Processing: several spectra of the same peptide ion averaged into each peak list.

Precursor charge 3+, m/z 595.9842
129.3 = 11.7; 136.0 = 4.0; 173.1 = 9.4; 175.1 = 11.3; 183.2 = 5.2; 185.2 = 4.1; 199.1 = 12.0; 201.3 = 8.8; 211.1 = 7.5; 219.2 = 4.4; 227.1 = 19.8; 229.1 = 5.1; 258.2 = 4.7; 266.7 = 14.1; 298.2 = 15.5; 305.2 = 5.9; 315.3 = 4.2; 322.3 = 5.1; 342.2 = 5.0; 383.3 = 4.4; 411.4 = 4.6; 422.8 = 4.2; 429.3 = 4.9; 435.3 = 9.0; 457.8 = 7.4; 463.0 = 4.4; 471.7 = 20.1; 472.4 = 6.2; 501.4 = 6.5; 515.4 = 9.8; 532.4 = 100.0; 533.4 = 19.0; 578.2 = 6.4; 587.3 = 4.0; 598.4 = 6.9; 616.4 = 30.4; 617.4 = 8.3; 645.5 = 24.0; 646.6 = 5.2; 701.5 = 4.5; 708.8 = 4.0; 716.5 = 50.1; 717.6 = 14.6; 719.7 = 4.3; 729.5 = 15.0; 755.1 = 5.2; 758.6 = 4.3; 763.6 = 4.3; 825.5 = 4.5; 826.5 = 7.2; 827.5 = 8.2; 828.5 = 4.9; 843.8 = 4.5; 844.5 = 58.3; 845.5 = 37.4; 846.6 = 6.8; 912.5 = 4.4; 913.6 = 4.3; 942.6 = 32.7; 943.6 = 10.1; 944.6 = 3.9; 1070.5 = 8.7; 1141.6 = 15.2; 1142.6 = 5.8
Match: KEGSVDIDPEALPLFR
Estimated probability: 0.99
Modifications: none | Molecular formula: C80H128N20O26 | Calculated mass: 1784.9309 Da | Matched intensity: 68%
Fragment matches:
  175.1 y1
  322.3 y2
  435.3 y3
  532.4 y4
  266.7 y4^2
  645.5 y5
  716.5 y6
  942.6 y8
  258.2 b2
  315.3 b3
  501.4 b5
  616.4 b6
  729.5 b7
  844.5 b8
  422.8 b8^2
  1070.5 b10
  1141.6 b11
  515.4 y4-NH3
  298.2 b3-NH3
  598.4 b6-H2O
  826.5 b8-H2O
  471.7 y8^2 or b9^2
  827.5 b8-NH3 or y7-H2O
  533.4 y4+i
  617.4 b6+i
  646.6 y5+i
  717.6 y6+i
  943.6 y8+i
  1142.6 b11+i

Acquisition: The sample analysed here came from Zea mays. Fragmentation was done with HCD. The fragment scans are low resolution (about ±0.5 m/z).